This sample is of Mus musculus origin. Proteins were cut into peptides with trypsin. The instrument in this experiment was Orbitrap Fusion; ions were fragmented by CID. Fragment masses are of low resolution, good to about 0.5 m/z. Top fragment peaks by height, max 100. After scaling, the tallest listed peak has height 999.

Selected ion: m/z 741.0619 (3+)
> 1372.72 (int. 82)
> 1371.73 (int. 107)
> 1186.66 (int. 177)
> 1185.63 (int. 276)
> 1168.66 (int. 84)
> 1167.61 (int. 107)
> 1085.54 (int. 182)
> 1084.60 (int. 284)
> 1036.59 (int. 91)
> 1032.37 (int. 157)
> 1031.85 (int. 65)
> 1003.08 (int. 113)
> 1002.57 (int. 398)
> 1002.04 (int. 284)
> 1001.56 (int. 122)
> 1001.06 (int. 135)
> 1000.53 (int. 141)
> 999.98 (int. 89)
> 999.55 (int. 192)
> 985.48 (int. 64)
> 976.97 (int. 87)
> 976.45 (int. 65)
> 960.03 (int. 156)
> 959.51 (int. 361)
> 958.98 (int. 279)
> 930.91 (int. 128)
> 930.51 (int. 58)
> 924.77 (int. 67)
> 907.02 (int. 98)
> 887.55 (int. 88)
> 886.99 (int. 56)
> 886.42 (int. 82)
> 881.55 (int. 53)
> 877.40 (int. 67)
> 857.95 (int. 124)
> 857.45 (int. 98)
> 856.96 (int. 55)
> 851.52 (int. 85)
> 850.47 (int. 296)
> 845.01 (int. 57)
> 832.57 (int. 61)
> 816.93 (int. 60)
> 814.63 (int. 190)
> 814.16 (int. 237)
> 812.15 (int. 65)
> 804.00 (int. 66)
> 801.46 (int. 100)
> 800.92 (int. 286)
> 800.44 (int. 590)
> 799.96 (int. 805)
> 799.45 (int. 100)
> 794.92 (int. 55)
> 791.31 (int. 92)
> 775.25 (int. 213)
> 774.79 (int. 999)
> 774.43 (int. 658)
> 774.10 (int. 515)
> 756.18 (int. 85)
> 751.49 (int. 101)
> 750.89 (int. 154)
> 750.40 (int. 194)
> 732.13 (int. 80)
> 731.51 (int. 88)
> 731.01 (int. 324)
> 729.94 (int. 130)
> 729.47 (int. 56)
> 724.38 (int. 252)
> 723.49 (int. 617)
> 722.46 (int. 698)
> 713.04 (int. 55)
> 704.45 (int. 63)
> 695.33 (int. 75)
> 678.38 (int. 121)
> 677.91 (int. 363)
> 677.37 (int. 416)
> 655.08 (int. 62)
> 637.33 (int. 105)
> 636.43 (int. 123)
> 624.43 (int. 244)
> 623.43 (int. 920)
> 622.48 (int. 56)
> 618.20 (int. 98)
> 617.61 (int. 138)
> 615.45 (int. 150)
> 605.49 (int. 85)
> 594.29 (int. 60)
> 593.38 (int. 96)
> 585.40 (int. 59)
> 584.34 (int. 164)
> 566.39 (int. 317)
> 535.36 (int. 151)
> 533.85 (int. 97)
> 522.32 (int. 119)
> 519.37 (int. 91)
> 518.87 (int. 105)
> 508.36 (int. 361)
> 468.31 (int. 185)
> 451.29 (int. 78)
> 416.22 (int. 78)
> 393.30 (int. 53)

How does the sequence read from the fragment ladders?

The precursor ion (m/z 741.0619, charge 3+) has a neutral mass of 2220.164 Da.

y series, read from the C-terminus, starting from water plus a proton (19.018):
y1 451.29: +432.27 = K(+304.21)
y2 508.36: +57.07 = G
y3 623.43: +115.07 = D
y4 722.46: +99.03 = V
y5 850.47: +128.01 = Q
y6 1036.59: +186.12 = W
Final y -> MH+: 1184.58 = a gap, not read here

b ladder as read from the N-terminus, with a proton (1.007) as the base:
b1 468.31: +467.30 = Y with the terminal +304.21
b2 615.45: +147.14 = F
b(n) 985.48: +370.03 = a gap, not read here
b(n) 1084.60: +99.12 = V
b(n) 1185.63: +101.03 = T
b(n) 1371.73: +186.10 = W

Combined: (itraq8)-YF[gap 370.03]VTWQVDGK(itraq8). These steps give only the mass of each gap.

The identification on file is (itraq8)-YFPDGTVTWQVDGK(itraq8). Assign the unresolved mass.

370.03 = PDGT (calculated 370.149)
Total: 2220.168 Da calculated, 2220.164 Da from the precursor.

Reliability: high, 99%
Identified fragments: 451.29 = y1 | 468.31 = b1 | 508.36 = y2 | 518.87 = y6^2 | 584.34 = b8-H2O^2 | 593.38 = b8^2 | 615.45 = b2 | 623.43 = y3 | 624.43 = y3 iso1 | 677.37 = b9-H2O^2 | 704.45 = y4-H2O | 722.46 = y4 | 750.40 = b10^2 | 794.92 = y12-H2O^2 | 799.45 = a4 | 799.96 = b11^2 | 804.00 = y12^2 | 832.57 = y5-H2O | 850.47 = y5 | 851.52 = y5 iso1 | 857.45 = b12^2 | 886.42 = b13^2 | 985.48 = b6 | 1036.59 = y6 | 1084.60 = b7 | 1085.54 = b7 iso1 | 1167.61 = b8-H2O | 1168.66 = b8-H2O iso1 | 1185.63 = b8 | 1186.66 = b8 iso1 | 1371.73 = b9 | 1372.72 = b9 iso1